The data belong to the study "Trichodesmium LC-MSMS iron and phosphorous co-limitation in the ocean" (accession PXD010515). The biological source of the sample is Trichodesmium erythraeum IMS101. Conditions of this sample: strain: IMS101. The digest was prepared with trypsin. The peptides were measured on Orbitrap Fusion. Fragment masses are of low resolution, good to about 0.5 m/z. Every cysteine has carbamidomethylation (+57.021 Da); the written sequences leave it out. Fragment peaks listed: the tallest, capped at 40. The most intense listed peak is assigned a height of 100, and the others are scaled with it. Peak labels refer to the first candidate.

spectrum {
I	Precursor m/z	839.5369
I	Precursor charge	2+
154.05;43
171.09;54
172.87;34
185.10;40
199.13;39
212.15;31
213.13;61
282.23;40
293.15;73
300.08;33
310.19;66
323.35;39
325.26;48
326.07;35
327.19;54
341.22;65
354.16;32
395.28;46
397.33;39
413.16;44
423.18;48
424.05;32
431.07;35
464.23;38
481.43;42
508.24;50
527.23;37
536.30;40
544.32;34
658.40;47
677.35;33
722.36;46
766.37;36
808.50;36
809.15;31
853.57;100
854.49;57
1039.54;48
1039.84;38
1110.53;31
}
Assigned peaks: y4+ = 431.07 | y5+ = 544.32 | y8+ = 853.57 | y9+ = 1039.54 | b2+ = 213.13 | b4+ = 413.16 | y3-H2O+ = 300.08 | b4-H2O+ = 395.28 | b5-H2O+ = 508.24 | a2+ = 185.10 | y8+ iso1 = 854.49
Interpretation: LVLSILWPVLLIGNK
Conf.: 99%
Lower-ranked matches: none
PTMs: none
Formula: C83H140N18O18
Calculated monoisotopic mass: 1677.0593 Da
Bonds covered: 6 of 14
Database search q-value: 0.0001
Protein: Uncharacterized protein (Tery_3189, Q10ZL1)
Position in protein: 50-64
Order taken from the database: L1-V2, L3-S4, P8-L10, I12-K15